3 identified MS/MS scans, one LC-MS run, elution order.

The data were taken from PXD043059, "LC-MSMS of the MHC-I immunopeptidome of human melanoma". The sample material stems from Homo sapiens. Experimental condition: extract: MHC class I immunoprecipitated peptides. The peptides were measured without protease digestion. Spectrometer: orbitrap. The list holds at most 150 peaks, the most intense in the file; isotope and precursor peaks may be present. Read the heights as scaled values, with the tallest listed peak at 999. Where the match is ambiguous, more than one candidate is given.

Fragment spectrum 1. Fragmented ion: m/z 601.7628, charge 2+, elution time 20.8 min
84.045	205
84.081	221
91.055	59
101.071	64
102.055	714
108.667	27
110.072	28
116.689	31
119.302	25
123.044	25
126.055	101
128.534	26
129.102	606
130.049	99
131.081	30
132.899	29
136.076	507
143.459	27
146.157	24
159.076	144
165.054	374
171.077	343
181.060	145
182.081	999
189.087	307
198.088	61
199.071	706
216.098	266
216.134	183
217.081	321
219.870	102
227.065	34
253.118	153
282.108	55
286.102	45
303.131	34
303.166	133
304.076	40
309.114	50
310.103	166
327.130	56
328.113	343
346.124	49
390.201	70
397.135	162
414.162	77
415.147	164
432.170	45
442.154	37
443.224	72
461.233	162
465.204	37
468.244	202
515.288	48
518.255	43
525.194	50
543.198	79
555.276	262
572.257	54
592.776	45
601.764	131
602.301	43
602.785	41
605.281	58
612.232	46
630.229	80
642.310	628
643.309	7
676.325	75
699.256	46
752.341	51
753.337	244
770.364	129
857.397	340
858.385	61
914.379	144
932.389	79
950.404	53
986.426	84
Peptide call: ESESQSSKSAY
Confidence in the match: 99%
Modified residues: none
Calculated monoisotopic mass: 1201.5099 Da
Precursor error: +1.0 ppm
Observed mass: 1201.511 Da
Fragment matches: imm. E-H2O 84.045, imm. K-NH3 84.081, imm. Q 101.071, a1 102.055, internal SA-CO 131.081, imm. Y 136.076, internal SA 159.076, y1 182.081, a2 189.087, internal SQ-H2O 198.088, b2-H2O 199.071, internal SQ 216.098, internal SK 216.134, b2 217.081, y2 253.118, internal SQS 303.131, internal SSK 303.166, b3-H2O 328.113, b3 346.124, b4-H2O 415.147, internal SESQ 432.170, y4 468.244, b5-H2O 543.198, y5 555.276, prec++ 601.764, b6-H2O 630.229, y6 642.310, y6 isotope 643.309, y7-NH3 753.337, y7 770.364, y8 857.397, b9-H2O 932.389, b9 950.404

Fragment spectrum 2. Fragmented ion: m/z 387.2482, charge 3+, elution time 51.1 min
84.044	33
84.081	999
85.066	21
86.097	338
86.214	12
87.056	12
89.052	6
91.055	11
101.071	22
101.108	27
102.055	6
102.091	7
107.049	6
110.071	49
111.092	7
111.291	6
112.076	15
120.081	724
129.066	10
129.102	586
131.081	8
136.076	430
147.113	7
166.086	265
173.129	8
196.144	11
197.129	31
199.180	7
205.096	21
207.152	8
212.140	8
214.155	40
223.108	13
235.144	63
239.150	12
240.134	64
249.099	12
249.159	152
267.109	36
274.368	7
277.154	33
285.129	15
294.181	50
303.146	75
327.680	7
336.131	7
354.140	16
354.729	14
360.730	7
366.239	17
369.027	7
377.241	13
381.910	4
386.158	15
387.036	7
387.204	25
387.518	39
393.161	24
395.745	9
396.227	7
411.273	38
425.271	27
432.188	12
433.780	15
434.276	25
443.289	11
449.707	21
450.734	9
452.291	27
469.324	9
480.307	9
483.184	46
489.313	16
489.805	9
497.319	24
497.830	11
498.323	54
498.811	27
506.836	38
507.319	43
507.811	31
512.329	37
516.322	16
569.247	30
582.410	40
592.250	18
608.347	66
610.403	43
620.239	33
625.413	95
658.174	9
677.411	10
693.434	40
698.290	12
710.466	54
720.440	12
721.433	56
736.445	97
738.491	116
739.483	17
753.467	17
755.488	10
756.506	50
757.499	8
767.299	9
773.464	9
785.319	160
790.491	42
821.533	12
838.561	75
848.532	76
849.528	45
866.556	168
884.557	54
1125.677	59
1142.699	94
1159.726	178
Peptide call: KQIIRNIKF
Confidence in the match: 99%
Modified residues: none
Calculated monoisotopic mass: 1158.7237 Da
Precursor error: -0.8 ppm
Observed mass: 1158.723 Da
Fragment matches: imm. Q-NH3 84.044, imm. K-NH3 84.081, imm. L/I 86.097, imm. N 87.056, imm. Q 101.071, a1 101.108, b2-H2O++ 120.081, y1 166.086, b2-H2O 239.150, b2-NH3 240.134, y2-NH3 277.154, y2 294.181, b6++ 377.241, y6++ 395.745, b7-NH3++ 425.271, b7++ 433.780, y7++ 452.291, b8-NH3++ 489.313, internal IIRN 497.319, b8++ 497.830, y8-NH3++ 507.811, internal RNIK 512.329, y8++ 516.322, y5 677.411, b6-NH3 736.445, b6 753.467, y6-NH3 773.464, y6 790.491, a7 838.561, b7 866.556, prec 1159.726
Likely also present: VYISEHEHF [z=3] - y2 303.146, y3 432.188, y4 569.247, y5 698.290, y6 785.319

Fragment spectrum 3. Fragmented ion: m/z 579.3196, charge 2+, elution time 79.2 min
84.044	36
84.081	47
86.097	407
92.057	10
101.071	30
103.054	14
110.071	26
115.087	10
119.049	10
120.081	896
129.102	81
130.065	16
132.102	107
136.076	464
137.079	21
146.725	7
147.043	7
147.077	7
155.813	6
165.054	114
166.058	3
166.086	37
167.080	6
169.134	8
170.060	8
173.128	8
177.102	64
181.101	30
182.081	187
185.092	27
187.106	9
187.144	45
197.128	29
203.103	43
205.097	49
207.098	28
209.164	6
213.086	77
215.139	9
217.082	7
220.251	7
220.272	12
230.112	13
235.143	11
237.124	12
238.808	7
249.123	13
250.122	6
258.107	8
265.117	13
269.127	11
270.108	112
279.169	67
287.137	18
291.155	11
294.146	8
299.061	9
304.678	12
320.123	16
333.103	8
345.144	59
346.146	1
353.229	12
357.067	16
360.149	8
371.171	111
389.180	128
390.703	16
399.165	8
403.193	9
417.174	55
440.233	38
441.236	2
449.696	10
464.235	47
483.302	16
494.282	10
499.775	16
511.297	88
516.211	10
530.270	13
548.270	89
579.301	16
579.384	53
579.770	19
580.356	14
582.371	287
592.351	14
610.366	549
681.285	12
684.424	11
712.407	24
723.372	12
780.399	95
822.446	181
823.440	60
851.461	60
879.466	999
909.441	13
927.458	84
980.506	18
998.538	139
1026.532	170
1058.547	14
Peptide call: VPRASVPDGFL
Confidence in the match: 99%
Modified residues: none
Calculated monoisotopic mass: 1156.6241 Da
Precursor error: +0.5 ppm
Observed mass: 1156.625 Da
Fragment matches: imm. L/I 86.097, imm. F 120.081, y1 132.102, a2 169.134, internal GF-CO 177.102, internal PD-CO 185.092, internal SV 187.106, b2 197.128, internal GF 205.097, internal PD 213.086, internal PDG 270.108, y2 279.169, internal DGF 320.123, b3 353.229, internal PDGF 417.174, b9++ 440.233, a5 483.302, b5 511.297, y5 548.270, a6 582.371, b6-H2O 592.351, b6 610.366, b8 822.446, b9 879.466, a10 998.538, b10 1026.532